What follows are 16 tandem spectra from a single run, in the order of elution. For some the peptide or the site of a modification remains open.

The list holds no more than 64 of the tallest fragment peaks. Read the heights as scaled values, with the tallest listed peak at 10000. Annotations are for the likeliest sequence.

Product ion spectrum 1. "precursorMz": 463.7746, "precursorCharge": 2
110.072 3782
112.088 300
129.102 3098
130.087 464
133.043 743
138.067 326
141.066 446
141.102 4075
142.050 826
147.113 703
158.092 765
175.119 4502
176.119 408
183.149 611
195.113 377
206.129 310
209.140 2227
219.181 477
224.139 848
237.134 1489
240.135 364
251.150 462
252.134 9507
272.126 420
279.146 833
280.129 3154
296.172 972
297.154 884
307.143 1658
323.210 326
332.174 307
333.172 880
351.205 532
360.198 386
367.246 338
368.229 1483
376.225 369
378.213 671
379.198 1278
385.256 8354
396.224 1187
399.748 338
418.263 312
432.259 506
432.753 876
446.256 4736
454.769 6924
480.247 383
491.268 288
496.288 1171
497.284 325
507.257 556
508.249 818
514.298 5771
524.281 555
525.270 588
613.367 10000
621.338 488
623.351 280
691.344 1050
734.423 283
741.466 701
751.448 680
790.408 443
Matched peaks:
| m/z | ion |
|---|---|
| 175.119 | y1 +R |
| 385.256 | y3 +PL |
| 514.298 | y4 +E |
| 613.367 | y5 +V |
| 741.466 | y6 +K |
| 367.246 | y3-H2O |
| 368.229 | y3-NH3 |
| 496.288 | y4-H2O |
| 296.172 | b2-H2O |
| 297.154 | b2-NH3 |
| 396.224 | b3-NH3 |
| 524.281 | b4-H2O |
| 525.270 | b4-NH3 |
| 621.338 | b5-H2O |
| 734.423 | b6-H2O |
| 158.092 | a1 |
| 454.769 | precursor-H2O++ |
| 112.088 | imm. R-NH3 |
Peptide call: [+57.0215]-QKVEPLR
Certainty: 45%
Next best: QK[+57.0215]VEPLR (30%)

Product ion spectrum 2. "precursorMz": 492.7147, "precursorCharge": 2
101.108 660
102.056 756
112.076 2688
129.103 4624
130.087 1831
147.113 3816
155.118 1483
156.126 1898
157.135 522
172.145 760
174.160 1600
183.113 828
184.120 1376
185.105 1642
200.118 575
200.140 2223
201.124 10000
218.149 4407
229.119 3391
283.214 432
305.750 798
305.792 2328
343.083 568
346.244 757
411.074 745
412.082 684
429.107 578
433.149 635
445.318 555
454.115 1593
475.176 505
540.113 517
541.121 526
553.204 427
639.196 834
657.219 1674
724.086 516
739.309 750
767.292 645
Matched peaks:
| m/z | ion |
|---|---|
| 147.113 | y1 +K |
| 218.149 | y2 +A |
| 346.244 | y3 +K |
| 445.318 | y4 +V |
| 229.119 | b2 +DL |
| 411.074 | b3 +E[+52.9115] |
| 540.113 | b4 +E |
| 639.196 | b5 +V |
| 767.292 | b6 +K |
| 129.103 | y1-H2O |
| 130.087 | y1-NH3 |
| 200.140 | y2-H2O |
| 201.124 | a2 |
| 101.108 | imm. K |
| 102.056 | imm. E |
Peptide call: DLEEVKAK and an iron(III) ion in place of three protons (+52.911 Da), position not fixed by the fragments
Certainty: 90%

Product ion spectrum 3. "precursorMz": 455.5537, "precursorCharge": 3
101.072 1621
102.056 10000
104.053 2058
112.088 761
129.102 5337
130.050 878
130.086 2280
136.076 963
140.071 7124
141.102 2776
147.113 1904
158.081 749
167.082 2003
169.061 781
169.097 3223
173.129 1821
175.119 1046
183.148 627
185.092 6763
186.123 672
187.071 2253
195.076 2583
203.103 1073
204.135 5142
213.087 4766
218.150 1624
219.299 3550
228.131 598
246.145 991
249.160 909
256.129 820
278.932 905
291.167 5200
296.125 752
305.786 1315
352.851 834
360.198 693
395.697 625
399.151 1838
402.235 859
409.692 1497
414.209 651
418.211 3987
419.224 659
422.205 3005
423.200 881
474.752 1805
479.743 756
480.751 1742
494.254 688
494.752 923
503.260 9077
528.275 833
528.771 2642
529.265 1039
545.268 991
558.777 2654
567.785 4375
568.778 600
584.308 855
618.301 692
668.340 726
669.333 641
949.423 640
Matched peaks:
| m/z | ion |
|---|---|
| 147.113 | y1 +K |
| 422.205 | y3 +M[+57.0215]S |
| 418.211 | y6++ +RQE |
| 474.752 | y7++ +L |
| 503.260 | y8++ +G |
| 567.785 | y9++ +E |
| 618.301 | y10++ +T |
| 129.102 | y1-H2O |
| 130.086 | y1-NH3 |
| 409.692 | y6-NH3++ |
| 494.254 | y8-H2O++ |
| 494.752 | y8-NH3++ |
| 558.777 | y9-H2O++ |
| 213.087 | b2-H2O |
| 399.151 | b4-H2O |
| 668.340 | b6-H2O |
| 669.333 | b6-NH3 |
| 102.056 | a1 |
| 203.103 | a2 |
| 169.061 | internal EG-H2O |
| 187.071 | internal EG |
| 414.209 | internal RQE |
| 101.072 | imm. Q |
| 104.053 | imm. M |
| 112.088 | imm. R-NH3 |
Peptide call: ETEGLRQEM[+57.0215]SK
Certainty: 35%
Next best: ETEGLRQEMSK[+57.0215] (10%)

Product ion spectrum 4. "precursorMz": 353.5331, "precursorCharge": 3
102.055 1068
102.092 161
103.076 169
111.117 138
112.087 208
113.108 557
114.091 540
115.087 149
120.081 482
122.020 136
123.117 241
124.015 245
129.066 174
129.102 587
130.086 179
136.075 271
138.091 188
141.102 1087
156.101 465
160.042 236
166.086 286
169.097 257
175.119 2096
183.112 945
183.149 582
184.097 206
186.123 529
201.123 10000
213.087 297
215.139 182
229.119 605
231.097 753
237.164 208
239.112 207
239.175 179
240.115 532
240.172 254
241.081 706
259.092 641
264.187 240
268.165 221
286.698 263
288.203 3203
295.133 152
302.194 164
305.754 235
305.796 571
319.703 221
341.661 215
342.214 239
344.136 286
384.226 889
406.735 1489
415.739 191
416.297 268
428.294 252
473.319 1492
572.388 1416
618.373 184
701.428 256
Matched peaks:
| m/z | ion |
|---|---|
| 175.119 | y1 +R |
| 288.203 | y2 +L |
| 473.319 | y3 +K[+57.0215] |
| 237.164 | y3++ |
| 701.428 | y5 +DL |
| 415.739 | y6++ +E |
| 229.119 | b2 +EV |
| 342.214 | y5-H2O++ |
| 406.735 | y6-H2O++ |
| 102.055 | a1 |
| 201.123 | a2 |
| 112.087 | imm. R-NH3 |
Peptide call: EVEDLK[+57.0215]LR
Certainty: 50%

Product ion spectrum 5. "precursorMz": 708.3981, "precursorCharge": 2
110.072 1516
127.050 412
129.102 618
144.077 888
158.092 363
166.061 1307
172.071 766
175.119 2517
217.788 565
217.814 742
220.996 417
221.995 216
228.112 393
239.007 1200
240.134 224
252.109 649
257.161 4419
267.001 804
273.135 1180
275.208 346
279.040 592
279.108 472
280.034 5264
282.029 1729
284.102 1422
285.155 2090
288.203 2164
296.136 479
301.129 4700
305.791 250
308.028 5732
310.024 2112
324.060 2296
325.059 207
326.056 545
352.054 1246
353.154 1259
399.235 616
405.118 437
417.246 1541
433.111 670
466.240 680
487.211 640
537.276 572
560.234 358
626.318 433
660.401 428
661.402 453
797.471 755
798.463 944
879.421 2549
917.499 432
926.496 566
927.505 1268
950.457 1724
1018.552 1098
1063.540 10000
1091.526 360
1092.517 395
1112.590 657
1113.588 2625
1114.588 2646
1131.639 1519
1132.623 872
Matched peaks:
| m/z | ion |
|---|---|
| 275.208 | y2 +KK |
| 917.499 | y8 |
| 1018.552 | y9 +T |
| 1131.639 | y10 +L |
| 172.071 | b1 +[+57.0215]-N |
| 285.155 | b2 +I |
| 129.102 | y1-H2O |
| 144.077 | a1 |
| 257.161 | a2 |
Peptide call: [+57.0215]-NILTSNNIDVKK
Certainty: 40%

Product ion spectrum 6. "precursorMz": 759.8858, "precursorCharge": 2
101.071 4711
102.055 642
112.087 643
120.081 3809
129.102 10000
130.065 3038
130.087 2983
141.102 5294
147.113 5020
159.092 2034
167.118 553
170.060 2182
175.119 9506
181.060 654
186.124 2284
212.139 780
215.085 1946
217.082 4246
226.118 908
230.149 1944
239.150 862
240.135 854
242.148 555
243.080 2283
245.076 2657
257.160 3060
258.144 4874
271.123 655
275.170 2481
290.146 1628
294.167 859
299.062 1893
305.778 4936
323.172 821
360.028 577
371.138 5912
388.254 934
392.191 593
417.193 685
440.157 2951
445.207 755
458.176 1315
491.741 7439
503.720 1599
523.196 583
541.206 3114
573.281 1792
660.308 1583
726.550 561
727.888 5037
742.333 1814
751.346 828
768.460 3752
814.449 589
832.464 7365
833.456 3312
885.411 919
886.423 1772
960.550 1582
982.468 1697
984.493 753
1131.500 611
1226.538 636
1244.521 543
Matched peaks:
| m/z | ion |
|---|---|
| 147.113 | y1 +K |
| 275.170 | y2 +Q |
| 388.254 | y3 +I |
| 832.464 | y7 |
| 960.550 | y8 +K |
| 243.080 | b2 +C[+39.9949]V |
| 371.138 | b3 +Q |
| 458.176 | b4 +S |
| 984.493 | b9 |
| 1131.500 | b10 +M[+15.9949] |
| 129.102 | y1-H2O |
| 130.087 | y1-NH3 |
| 257.160 | y2-H2O |
| 258.144 | y2-NH3 |
| 768.460 | y7-CH4SO |
| 814.449 | y7-H2O |
| 440.157 | b4-H2O |
| 541.206 | b5-H2O |
| 215.085 | a2 |
| 727.888 | precursor-CH4SO++ |
| 101.071 | imm. Q |
Peptide call: C[+39.9949]VQSTKPSLM[+15.9949]IQK
Certainty: 70%

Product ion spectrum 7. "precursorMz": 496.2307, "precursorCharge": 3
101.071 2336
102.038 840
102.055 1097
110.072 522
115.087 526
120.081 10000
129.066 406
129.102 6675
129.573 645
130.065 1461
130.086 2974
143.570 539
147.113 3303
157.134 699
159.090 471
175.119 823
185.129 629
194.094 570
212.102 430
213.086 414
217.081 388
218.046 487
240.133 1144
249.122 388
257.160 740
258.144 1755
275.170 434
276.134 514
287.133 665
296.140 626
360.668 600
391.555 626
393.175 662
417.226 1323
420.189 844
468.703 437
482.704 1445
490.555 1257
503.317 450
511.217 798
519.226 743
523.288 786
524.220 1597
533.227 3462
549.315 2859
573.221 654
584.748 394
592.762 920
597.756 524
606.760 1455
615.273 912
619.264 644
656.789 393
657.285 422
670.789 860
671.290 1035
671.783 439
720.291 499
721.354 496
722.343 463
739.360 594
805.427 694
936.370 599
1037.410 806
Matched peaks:
| m/z | ion |
|---|---|
| 147.113 | y1 +K |
| 275.170 | y2 +Q |
| 523.288 | y4 +TF |
| 721.354 | y6 +SE[-18.0106] |
| 619.264 | b4 |
| 482.704 | b7++ +FSE[-18.0106] |
| 533.227 | b8++ +T |
| 606.760 | b9++ +F |
| 670.789 | b10++ +Q |
| 129.102 | y1-H2O |
| 130.086 | y1-NH3 |
| 257.160 | y2-H2O |
| 258.144 | y2-NH3 |
| 143.570 | b2-H2O++ |
| 524.220 | b8-H2O++ |
| 597.756 | b9-H2O++ |
| 490.555 | precursor-NH3+++ |
| 213.086 | internal E[-18.0106]T |
| 249.122 | internal TF |
| 276.134 | internal FQ |
| 101.071 | imm. Q |
| 102.055 | imm. E |
| 120.081 | imm. F |
| 159.090 | imm. W |
| 671.290 | b10++ M+1 |
Peptide call: M[+15.9949]REWFSE[-18.0106]TFQK
Certainty: 40%
Next best: M[+15.9949]REWFS[-18.0106]ETFQK (25%); M[+15.9949]RE[-18.0106]WFSETFQK (15%)

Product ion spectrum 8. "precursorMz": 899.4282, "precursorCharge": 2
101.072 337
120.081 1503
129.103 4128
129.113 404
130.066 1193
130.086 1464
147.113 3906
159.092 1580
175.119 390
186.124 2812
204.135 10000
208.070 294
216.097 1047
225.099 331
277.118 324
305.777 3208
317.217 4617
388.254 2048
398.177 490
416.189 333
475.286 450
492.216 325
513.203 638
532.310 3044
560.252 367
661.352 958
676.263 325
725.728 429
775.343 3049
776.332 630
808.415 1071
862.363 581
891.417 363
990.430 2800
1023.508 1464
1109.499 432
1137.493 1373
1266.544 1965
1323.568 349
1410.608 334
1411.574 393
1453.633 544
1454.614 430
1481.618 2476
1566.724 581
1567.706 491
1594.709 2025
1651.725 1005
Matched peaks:
| m/z | ion |
|---|---|
| 147.113 | y1 +K |
| 204.135 | y2 +G |
| 317.217 | y3 +L |
| 388.254 | y4 +A |
| 475.286 | y5 +S |
| 532.310 | y6 +G |
| 661.352 | y7 +E |
| 808.415 | y8 +F |
| 1023.508 | y10 +SQ |
| 416.189 | b4 |
| 513.203 | b5 +D[-18.0106] |
| 676.263 | b6 +Y |
| 775.343 | b7 +V |
| 862.363 | b8 +S |
| 990.430 | b9 +Q |
| 1137.493 | b10 +F |
| 1266.544 | b11 +E |
| 1323.568 | b12 +G |
| 1410.608 | b13 +S |
| 1481.618 | b14 +A |
| 1594.709 | b15 +L |
| 1651.725 | b16 +G |
| 129.103 | y1-H2O |
| 130.086 | y1-NH3 |
| 186.124 | y2-H2O |
| 398.177 | b4-H2O |
| 560.252 | b10-H2O++ |
| 1109.499 | a10 |
| 1453.633 | a14 |
| 1566.724 | a15 |
| 216.097 | internal SQ |
| 277.118 | internal FE |
| 101.072 | imm. Q |
| 120.081 | imm. F |
| 129.113 | imm. R |
Peptide call: DSGRD[-18.0106]YVSQFEGSALGK
Certainty: 40%
Next best: D[-18.0106]SGRDYVSQFEGSALGK (35%); DS[-18.0106]GRDYVSQFEGSALGK (10%)

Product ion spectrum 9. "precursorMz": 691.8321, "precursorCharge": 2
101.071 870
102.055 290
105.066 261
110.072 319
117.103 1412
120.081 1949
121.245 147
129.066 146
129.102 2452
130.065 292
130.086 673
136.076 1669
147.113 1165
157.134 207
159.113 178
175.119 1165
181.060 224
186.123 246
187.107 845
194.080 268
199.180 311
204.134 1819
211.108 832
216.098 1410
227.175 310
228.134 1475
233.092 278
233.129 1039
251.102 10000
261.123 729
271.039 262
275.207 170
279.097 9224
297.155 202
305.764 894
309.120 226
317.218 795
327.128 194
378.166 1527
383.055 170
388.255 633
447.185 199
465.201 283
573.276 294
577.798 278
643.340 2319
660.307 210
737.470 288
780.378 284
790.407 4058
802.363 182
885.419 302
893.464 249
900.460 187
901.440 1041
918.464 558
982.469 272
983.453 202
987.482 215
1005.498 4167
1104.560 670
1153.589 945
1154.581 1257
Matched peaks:
| m/z | ion |
|---|---|
| 147.113 | y1 +K |
| 204.134 | y2 +G |
| 317.218 | y3 +L |
| 388.255 | y4 +A |
| 643.340 | y7 +E[-18.0106]GS |
| 790.407 | y8 +F |
| 918.464 | y9 +Q |
| 1005.498 | y10 +S |
| 1104.560 | y11 +V |
| 279.097 | b2 +DY |
| 378.166 | b3 +V |
| 465.201 | b4 +S |
| 129.102 | y1-H2O |
| 130.086 | y1-NH3 |
| 186.123 | y2-H2O |
| 187.107 | y2-NH3 |
| 900.460 | y9-H2O |
| 901.440 | y9-NH3 |
| 987.482 | y10-H2O |
| 447.185 | b4-H2O |
| 251.102 | a2 |
| 216.098 | internal SQ |
| 327.128 | internal E[-18.0106]GSA |
| 101.071 | imm. Q |
| 120.081 | imm. F |
| 136.076 | imm. Y |
Peptide call: DYVSQFE[-18.0106]GSALGK
Certainty: 55%
Next best: DYVSQFEGS[-18.0106]ALGK (35%)

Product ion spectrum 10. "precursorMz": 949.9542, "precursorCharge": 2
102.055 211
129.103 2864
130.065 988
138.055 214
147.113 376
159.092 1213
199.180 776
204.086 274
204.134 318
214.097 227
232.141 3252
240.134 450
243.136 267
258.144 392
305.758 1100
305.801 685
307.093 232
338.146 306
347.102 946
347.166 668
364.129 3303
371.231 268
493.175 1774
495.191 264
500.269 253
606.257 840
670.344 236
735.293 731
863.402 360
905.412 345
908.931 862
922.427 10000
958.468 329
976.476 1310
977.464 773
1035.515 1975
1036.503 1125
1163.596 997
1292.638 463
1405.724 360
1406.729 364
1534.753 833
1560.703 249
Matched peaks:
| m/z | ion |
|---|---|
| 922.427 | y8 |
| 1035.515 | y9 +L |
| 258.144 | b2 +KE |
| 863.402 | b7 |
| 976.476 | b8 +L |
| 905.412 | y8-NH3 |
| 240.134 | b2-H2O |
| 958.468 | b8-H2O |
| 102.055 | imm. E |
Peptide call: KEDFNQTLTSNEQTSR with an M+1 precursor
Certainty: 60%

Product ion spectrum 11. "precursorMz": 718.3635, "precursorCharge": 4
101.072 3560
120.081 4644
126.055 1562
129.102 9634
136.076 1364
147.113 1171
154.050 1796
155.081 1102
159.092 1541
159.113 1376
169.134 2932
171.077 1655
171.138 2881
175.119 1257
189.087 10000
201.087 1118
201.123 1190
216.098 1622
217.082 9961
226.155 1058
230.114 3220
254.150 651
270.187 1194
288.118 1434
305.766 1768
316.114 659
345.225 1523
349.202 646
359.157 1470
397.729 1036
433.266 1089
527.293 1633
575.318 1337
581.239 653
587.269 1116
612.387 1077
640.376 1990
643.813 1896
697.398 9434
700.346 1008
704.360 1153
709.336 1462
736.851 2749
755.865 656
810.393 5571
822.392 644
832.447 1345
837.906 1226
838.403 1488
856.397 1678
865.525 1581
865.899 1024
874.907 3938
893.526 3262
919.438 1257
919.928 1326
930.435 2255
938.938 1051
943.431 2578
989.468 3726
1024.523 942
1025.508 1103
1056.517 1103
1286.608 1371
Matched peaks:
| m/z | ion |
|---|---|
| 175.119 | y1 +R |
| 345.225 | y3 +GL |
| 575.318 | y5 +TE |
| 704.360 | y6 +E |
| 832.447 | y7 +K |
| 1286.608 | y11 |
| 643.813 | y11++ |
| 736.851 | y12++ +W |
| 810.393 | y13++ +F |
| 874.907 | y14++ +E |
| 938.938 | y15++ +Q |
| 989.468 | y16++ +T |
| 527.293 | b4 |
| 640.376 | b5 +L |
| 697.398 | b6 +G |
| 349.202 | b6++ |
| 397.729 | b7++ +P |
| 893.526 | b8 +V |
| 865.899 | y14-H2O++ |
| 930.435 | y15-NH3++ |
| 865.525 | a8 |
| 254.150 | internal GPV |
| 288.118 | internal TEG |
| 359.157 | internal TQE |
| 101.072 | imm. Q |
| 120.081 | imm. F |
| 159.092 | imm. W |
Peptide call: LREQLGPVTQEFWDN[-17.0265]LEKETEGLR
Certainty: 70%

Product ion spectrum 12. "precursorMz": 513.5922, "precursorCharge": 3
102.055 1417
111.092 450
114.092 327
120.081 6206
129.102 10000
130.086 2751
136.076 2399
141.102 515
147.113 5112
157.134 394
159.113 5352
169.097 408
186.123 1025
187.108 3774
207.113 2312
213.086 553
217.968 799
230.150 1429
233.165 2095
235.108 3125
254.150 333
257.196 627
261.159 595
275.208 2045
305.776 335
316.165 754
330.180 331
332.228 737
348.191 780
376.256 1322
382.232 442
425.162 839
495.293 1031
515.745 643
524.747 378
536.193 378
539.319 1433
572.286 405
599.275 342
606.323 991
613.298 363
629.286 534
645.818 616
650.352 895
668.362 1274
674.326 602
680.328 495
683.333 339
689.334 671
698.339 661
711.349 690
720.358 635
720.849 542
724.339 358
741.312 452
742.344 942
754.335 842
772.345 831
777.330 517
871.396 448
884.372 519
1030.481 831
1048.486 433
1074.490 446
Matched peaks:
| m/z | ion |
|---|---|
| 147.113 | y1 +K |
| 275.208 | y2 +K |
| 376.256 | y3 +T |
| 539.319 | y4 +Y |
| 668.362 | y5 +E |
| 720.358 | y12++ |
| 187.108 | b2 +VS |
| 129.102 | y1-H2O |
| 130.086 | y1-NH3 |
| 257.196 | y2-H2O |
| 261.159 | y4-H2O++ |
| 650.352 | y5-H2O |
| 711.349 | y12-H2O++ |
| 169.097 | b2-H2O |
| 316.165 | b3-H2O |
| 159.113 | a2 |
| 207.113 | internal SF-CO |
| 230.150 | internal TK |
| 235.108 | internal SF |
| 330.180 | internal SFL-H2O |
| 348.191 | internal SFL |
| 425.162 | internal SALE[+23.9581] |
| 102.055 | imm. E |
| 120.081 | imm. F |
| 136.076 | imm. Y |
Peptide call: VSFLSALEEYTKK and an aluminium ion in place of three protons (+23.958 Da), position not fixed by the fragments
Certainty: 90%

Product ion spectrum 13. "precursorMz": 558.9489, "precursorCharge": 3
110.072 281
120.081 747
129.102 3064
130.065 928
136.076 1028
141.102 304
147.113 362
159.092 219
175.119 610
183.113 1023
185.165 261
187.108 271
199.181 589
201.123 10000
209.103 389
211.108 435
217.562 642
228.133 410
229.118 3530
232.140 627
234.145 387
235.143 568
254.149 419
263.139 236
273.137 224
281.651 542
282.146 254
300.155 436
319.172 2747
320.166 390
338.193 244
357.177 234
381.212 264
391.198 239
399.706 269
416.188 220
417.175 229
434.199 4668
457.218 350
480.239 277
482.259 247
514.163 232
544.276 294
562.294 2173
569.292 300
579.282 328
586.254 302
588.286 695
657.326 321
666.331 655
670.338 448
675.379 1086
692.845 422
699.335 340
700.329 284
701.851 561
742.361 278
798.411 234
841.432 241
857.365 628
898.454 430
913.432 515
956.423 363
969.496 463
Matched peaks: nothing assigned
Peptide call: no confident match

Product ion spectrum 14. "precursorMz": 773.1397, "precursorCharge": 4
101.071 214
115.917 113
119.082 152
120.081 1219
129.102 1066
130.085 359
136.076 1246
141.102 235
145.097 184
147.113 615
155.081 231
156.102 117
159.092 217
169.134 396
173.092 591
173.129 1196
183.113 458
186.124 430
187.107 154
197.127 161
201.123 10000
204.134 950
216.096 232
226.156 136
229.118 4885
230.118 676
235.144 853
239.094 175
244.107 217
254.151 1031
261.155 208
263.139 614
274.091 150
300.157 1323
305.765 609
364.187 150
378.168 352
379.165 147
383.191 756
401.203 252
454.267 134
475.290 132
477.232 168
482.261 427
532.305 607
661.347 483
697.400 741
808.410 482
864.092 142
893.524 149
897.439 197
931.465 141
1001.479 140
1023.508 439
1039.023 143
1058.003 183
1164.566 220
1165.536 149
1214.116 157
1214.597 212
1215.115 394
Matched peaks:
| m/z | ion |
|---|---|
| 147.113 | y1 +K |
| 204.134 | y2 +G |
| 475.290 | y5 +SAL |
| 532.305 | y6 +G |
| 661.347 | y7 +E |
| 808.410 | y8 +F |
| 1023.508 | y10 +SQ |
| 1164.566 | y21++ |
| 1214.116 | y22++ +V |
| 864.092 | y23+++ +Y |
| 229.118 | b2 +DL |
| 300.157 | b3 +A |
| 401.203 | b4 +T |
| 1215.115 | b21++ |
| 129.102 | y1-H2O |
| 130.085 | y1-NH3 |
| 186.124 | y2-H2O |
| 187.107 | y2-NH3 |
| 383.191 | b4-H2O |
| 482.261 | b5-H2O |
| 201.123 | a2 |
| 145.097 | internal AT-CO |
| 155.081 | internal AT-H2O |
| 173.092 | internal AT |
| 216.096 | internal SQ |
| 235.144 | internal VY-CO |
| 263.139 | internal VY |
| 364.187 | internal TVY |
| 378.168 | internal YVD |
| 477.232 | internal VYVD |
| 101.071 | imm. Q |
| 120.081 | imm. F |
| 136.076 | imm. Y |
Peptide call: DLATVYVDVLK[+57.0215]DSGRDYVSQFEGSALGK
Certainty: 15%
Next best: DLATVYVDVLKD[+57.0215]SGRDYVSQFEGSALGK (10%); DLATVYVDVLKDSGRD[+57.0215]YVSQFEGSALGK (10%); DLATVYVD[+57.0215]VLKDSGRDYVSQFEGSALGK (10%)

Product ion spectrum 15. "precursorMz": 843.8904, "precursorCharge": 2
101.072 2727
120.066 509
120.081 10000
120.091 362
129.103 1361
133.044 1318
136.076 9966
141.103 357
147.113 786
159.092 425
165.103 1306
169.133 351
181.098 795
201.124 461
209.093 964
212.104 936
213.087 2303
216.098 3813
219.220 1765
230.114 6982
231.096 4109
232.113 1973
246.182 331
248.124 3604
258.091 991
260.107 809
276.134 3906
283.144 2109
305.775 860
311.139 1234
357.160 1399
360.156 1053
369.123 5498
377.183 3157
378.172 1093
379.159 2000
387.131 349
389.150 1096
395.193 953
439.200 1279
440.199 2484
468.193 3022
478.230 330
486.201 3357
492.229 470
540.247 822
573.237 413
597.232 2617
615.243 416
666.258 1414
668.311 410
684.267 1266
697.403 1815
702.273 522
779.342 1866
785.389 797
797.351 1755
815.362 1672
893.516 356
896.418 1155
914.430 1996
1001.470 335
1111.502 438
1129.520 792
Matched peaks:
| m/z | ion |
|---|---|
| 120.066 | y1 +T |
| 248.124 | y2 +Q |
| 395.193 | y3 +F |
| 387.131 | b3 +EPC[+57.0215] |
| 486.201 | b4 +V |
| 615.243 | b5 +E |
| 702.273 | b6 +S |
| 815.362 | b7 +L |
| 914.430 | b8 +V |
| 1001.470 | b9 +S |
| 1129.520 | b10 +Q |
| 230.114 | y2-H2O |
| 231.096 | y2-NH3 |
| 377.183 | y3-H2O |
| 540.247 | y4-H2O |
| 668.311 | y5-H2O |
| 209.093 | b2-H2O |
| 369.123 | b3-H2O |
| 468.193 | b4-H2O |
| 597.232 | b5-H2O |
| 684.267 | b6-H2O |
| 797.351 | b7-H2O |
| 896.418 | b8-H2O |
| 1111.502 | b10-H2O |
| 201.124 | internal SL |
| 216.098 | internal SQ |
| 232.113 | internal C[+57.0215]V-CO |
| 258.091 | internal PC[+57.0215] |
| 260.107 | internal C[+57.0215]V |
| 276.134 | internal FQ |
| 283.144 | internal YF-CO |
| 311.139 | internal YF |
| 357.160 | internal PC[+57.0215]V |
| 379.159 | internal SQY |
| 389.150 | internal C[+57.0215]VE |
| 439.200 | internal QYF |
| 478.230 | internal VSQY |
| 573.237 | internal PC[+57.0215]VES |
| 101.072 | imm. Q |
| 120.081 | imm. F |
| 133.044 | imm. C(cam) |
| 136.076 | imm. Y |
Peptide call: EPC[+57.0215]VESLVSQYFQT
Certainty: 99%
Calculated monoisotopic mass: 1685.7607 Da

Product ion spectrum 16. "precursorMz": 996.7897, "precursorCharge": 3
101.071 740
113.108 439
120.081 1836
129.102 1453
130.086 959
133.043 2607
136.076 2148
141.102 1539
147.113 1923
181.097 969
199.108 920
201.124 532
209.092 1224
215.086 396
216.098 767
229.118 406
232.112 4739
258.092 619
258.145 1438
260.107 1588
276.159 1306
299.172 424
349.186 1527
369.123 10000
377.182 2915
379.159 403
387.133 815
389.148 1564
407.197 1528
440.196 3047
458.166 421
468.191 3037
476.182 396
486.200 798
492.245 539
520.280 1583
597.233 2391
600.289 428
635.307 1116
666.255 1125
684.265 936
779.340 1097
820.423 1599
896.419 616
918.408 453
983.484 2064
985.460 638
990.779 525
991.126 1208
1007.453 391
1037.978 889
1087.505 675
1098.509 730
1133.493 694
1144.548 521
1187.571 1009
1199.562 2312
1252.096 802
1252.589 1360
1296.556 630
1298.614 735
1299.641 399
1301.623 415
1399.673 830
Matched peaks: nothing assigned
Peptide call: not identified

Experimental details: The origin of the sample is Homo sapiens. The study characterises the protein composition of HDL particles isolated from plasma of non-diabetic hemodialysis patients and compares it with HDL from healthy potential kidney donors. Label-free quantification identifies HDL proteins that are more or less abundant in hemodialysis patients. Conditions of this sample: material: HDL from plasma; clinical group: healthy control (potential kidney donor). The sample was digested using trypsin. Analysis was carried out on Q Exactive.